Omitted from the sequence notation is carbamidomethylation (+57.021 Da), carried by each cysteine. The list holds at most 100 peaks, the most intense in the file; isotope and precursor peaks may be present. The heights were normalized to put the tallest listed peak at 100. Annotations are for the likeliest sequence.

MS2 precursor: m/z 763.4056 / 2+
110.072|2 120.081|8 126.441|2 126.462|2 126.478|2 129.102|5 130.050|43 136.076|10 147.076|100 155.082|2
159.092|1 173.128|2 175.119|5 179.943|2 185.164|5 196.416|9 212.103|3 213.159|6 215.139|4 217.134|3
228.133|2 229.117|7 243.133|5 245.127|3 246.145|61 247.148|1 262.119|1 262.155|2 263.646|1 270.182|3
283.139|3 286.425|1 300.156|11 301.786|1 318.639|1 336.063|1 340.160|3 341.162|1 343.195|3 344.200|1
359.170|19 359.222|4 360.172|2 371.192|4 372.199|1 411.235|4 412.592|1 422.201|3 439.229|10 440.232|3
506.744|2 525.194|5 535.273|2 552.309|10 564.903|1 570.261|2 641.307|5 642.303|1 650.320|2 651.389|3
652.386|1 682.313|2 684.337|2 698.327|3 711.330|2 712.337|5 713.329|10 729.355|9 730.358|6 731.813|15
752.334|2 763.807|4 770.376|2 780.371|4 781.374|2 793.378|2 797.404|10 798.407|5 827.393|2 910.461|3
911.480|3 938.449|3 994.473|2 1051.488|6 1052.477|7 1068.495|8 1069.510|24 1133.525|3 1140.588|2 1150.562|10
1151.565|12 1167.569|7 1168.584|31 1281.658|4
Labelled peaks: [(120.081, "Imm-F"), (130.050, "y1-NH3"), (147.076, "y1"), (185.164, "int(VI-CO)"), (212.103, "int(NP)"), (213.159, "int(VI)"), (215.139, "a2"), (217.134, "int(PF-CO)"), (228.133, "y2-H2O"), (229.117, "y2-NH3"), (243.133, "b2"), (245.127, "int(PF)"), (246.145, "y2"), (247.148, "y2 13C"), (262.119, "int(FN)"), (270.182, "int(GVI)"), (283.139, "int(PNA)"), (300.156, "b3"), (340.160, "int(PNAG)"), (341.162, "int(PNAG) 13C"), (343.195, "a4"), (359.170, "int(PFN)"), (359.222, "y3"), (360.172, "int(PFN) 13C"), (371.192, "b4"), (372.199, "b4 13C"), (439.229, "int(PNAGV)"), (440.232, "int(PNAGV) 13C"), (552.309, "int(PNAGVI)"), (570.261, "int(PFNPN)"), (711.330, "b7-H2O"), (712.337, "b7-NH3"), (729.355, "b7"), (730.358, "b7 13C"), (911.480, "y9"), (994.473, "b10-NH3"), (1051.488, "b11-NH3"), (1068.495, "b11"), (1150.562, "b12-NH3"), (1151.565, "b12-NH3 13C"), (1167.569, "b12")]
Likeliest peptide: LEGAPFNPNAGVIVQ (99%)
Modifications: none; Calculated mass: 1524.7936 Da; Precursor error: +2.0 ppm; Matched intensity: 64%; Bond coverage: 9 of 14; From protein: SOM1 protein (SMACR_07653, A0A8S8ZEI5); Position in protein: 278-292; Measured neutral mass: 1524.797 Da; Termini: one end was not made by the enzyme; Stretches of unproven order: L1-E2, P5-F6, P8-G11

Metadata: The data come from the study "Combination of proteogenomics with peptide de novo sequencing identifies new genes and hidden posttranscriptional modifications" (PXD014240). Species: Sordaria macrospora. Sample conditions: strain: R19027 (wild type); genotype: wild type; genome: PRJNA391581; material: mycelium; time: 7 days; medium: BMM liquid medium; method: trypsin digestion, pH 8. Cleaved with trypsin.